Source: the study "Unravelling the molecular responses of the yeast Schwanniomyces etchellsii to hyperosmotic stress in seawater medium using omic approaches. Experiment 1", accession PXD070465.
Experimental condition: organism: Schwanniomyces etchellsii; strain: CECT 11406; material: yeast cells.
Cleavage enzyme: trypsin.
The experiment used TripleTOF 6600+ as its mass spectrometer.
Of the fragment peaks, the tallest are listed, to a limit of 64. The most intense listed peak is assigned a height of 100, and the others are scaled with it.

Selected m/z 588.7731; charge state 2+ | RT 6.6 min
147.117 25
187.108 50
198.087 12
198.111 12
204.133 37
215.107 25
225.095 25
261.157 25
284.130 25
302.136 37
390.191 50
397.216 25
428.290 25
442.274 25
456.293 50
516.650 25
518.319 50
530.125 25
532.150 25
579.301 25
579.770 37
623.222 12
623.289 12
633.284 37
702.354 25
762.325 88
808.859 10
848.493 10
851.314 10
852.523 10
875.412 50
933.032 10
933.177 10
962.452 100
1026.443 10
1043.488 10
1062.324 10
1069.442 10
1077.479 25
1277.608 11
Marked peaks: 187.108 (a2), 204.133 (y2), 284.130 (b3-H2O), 302.136 (b3), 390.191 (y4), 397.216 (b4-H2O), 579.770 (prec-H2O++), 633.284 (y6), 762.325 (y7), 875.412 (y8), 962.452 (y9), 1077.479 (y10)
Hits: {"VDSIENEGEGK": "99%"}
Precursor error: +0.9 ppm
Intensity explained: 51%
Bond coverage: 7 of 10
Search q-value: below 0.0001
Order not shown by the fragments: N6-E7, G8-E9, G10-K11